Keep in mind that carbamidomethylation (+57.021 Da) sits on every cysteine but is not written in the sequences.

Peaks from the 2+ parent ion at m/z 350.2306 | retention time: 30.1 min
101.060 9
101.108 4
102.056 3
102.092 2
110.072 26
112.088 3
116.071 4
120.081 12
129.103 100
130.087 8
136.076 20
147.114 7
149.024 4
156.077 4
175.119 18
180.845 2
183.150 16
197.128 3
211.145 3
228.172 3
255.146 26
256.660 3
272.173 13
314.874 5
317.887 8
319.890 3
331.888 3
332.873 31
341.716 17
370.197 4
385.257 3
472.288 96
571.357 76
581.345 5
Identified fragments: 129.103 y1-H2O, 571.357 y6, 341.716 p-NH3^2, 130.087 y1-NH3, 147.114 y1, 101.108 a1
Leading candidate: KKPGAAK
How sure: fairly high, 90%
Next best: -
Monoisotopic mass: 698.4439 Da; Intensity explained: 39%; Protein match: Germ cell nuclear acidic protein (GCNA, Q96QF7); Protein positions: 476-482; Protein's organism: Homo sapiens; Neutral mass: 698.447 Da

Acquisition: The study covers Homo sapiens and Mus musculus. Recorded for this sample: material: iPSC-derived cardiomyocytes; time: day 39 of differentiation; extract: mitochondria-enriched protein extract. Enzyme: trypsin. Acquired on Q Exactive.